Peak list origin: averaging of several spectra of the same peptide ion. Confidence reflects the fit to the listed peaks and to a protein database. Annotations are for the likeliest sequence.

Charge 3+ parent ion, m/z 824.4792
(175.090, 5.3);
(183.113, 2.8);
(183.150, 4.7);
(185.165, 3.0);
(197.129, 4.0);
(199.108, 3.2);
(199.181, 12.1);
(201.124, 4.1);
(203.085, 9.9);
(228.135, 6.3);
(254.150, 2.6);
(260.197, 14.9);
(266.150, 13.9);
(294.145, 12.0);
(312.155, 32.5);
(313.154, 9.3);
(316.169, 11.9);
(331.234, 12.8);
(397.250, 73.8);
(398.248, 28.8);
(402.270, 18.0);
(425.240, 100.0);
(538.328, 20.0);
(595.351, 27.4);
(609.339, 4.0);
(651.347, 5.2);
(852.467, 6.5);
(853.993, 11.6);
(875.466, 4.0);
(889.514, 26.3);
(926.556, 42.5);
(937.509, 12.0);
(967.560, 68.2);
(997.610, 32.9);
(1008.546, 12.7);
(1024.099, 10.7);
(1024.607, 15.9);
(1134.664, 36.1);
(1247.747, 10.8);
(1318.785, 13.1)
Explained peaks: {"260.20": "y(2) +IK", "331.23": "y(3) +A", "402.27": "y(4) +A", "997.61": "y(10)", "1134.66": "y(11) +H", "1247.75": "y(12) +L", "1318.79": "y(13) +A", "853.99": "y(17)^2", "889.51": "y(18)^2 +A", "967.56": "y(20)^2 +GV", "1024.10": "y(21)^2 +I", "312.16": "b(3) +Q(-17.03)SL", "425.24": "b(4) +L", "538.33": "b(5) +I", "595.35": "b(6) +G", "294.15": "b(3)-H2O", "397.25": "a(4)", "183.11": "internal-SL-H2O", "201.12": "internal-SL", "228.14": "internal-GVA", "313.15": "internal-PSQ", "398.25": "a(4)+i", "1024.61": "y(21)^2+i"}
Interpretation: Q(-17.03)SLLIGVATSSLALHAPSQIVAAIK
Match confidence: 0.99
Molecular formula: C112H191N29O33; Intensity explained: 79%; Bond coverage: 13 of 24; Protein match: Lactose operon repressor (lacI, P03023); Order not fixed by the main ion series: Q1-L3, T9-L12, A16-V21, I24-K25

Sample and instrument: The sample comes from Escherichia coli. Precursor fragmentation: HCD.